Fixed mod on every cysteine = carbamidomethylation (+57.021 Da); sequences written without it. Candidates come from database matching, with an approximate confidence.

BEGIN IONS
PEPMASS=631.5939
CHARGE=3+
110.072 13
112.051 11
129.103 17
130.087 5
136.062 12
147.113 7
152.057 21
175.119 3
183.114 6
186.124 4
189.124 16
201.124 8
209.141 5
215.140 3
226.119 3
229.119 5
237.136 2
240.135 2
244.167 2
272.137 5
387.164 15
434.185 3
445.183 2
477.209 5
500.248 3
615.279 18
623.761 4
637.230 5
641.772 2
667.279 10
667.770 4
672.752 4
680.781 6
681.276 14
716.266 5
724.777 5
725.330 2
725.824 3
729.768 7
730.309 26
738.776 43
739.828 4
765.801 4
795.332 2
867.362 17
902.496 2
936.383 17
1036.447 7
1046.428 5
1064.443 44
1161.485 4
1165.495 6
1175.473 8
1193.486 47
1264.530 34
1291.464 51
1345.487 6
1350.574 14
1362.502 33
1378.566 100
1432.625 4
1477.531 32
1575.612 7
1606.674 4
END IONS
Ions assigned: y2 +VA (189.124), b2 +RD (272.137), b3 +D (387.164), b4 +L (500.248), b5 +D (615.279), b6 +D (730.309), b7 +H (867.362), b7 2+ (434.185), b10 +S[+79.9663]QE (1291.464), b11 +A (1362.502), b12 2+ +N (738.776), b13 +V (1575.612), b8-H3PO4 (936.383), b9-H3PO4 (1064.443), b10-H3PO4 (1193.486), b10-H2O 2+ (637.230), b11-H3PO4 (1264.530), b11-NH3 (1345.487), b11-H2O 2+ (672.752), b12-H3PO4 (1378.566), b12-H2O 2+ (729.768), b14-H3PO4 (1606.674), int(DL-CO) (201.124), int(DL) (229.119), imm. H (110.072)
Matches: {"RDDLDDHS[+79.9663]QEANVEVA": "almost certain"}
Theoretical neutral mass: 1891.7585 Da | Precursor mass error: +0.7 ppm | Cleavages seen: 11 of 15 | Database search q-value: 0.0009 | Source protein: Uncharacterized protein (A0A913XN03)

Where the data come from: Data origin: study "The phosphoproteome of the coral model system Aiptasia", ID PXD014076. The sample analysed here came from Exaiptasia diaphana. Sample details: material: whole anemones; extract: TiO2 phosphopeptide enrichment after high pH fractionation. Proteolysis: trypsin. Multiply charged fragments may be listed at their singly charged m/z, since the data were charge-deconvoluted.